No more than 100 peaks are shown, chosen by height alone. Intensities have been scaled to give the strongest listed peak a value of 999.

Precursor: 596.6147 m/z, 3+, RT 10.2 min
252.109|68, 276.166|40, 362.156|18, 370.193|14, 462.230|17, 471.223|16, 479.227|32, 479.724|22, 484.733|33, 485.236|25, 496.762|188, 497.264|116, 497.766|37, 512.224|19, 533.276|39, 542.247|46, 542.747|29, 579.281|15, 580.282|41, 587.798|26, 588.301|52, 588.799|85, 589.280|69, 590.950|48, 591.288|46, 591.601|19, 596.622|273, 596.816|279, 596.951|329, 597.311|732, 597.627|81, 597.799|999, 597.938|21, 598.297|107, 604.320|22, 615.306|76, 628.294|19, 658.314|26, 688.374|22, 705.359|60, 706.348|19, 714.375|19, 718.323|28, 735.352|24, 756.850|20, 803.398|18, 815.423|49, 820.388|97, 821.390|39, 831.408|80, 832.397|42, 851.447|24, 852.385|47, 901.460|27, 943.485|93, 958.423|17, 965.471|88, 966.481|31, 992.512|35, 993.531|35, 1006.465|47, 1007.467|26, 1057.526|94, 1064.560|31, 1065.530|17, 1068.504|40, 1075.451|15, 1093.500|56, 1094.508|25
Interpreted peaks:
y2: 276.166
y4: 533.276
y5: 604.320
y6: 705.359
y7: 820.388
y8^2: 479.227
b6: 718.323
b7: 831.408
b8^2: 484.733
b9^2: 542.247
b11^2: 628.294
b13^2: 756.850
p-17^3: 590.950
p^3: 596.622
y8^2 isotope: 479.724
b8^2 isotope: 485.236
b9^2 isotope: 542.747
p-17^3 isotope: 591.288
p^3 isotope: 596.951
y7 isotope: 821.390
Sequence: MTREEAIHDTAQETR, probability 90%
Monoisotopic mass: 1786.8268 Da
Intensity explained: 25%
Cleavages seen: 7 of 14
Order not fixed by the main ion series: M1-A6, Q12-E13, T14-R15

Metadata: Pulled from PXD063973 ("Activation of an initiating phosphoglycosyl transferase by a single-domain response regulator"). Species of origin: Myxococcus xanthus DK 1622. Conditions of this sample: strain: DK1622 background; material: cells. The sample was digested using trypsin. Instrument used: Orbitrap Exploris 480. Fragmentation used: HCD.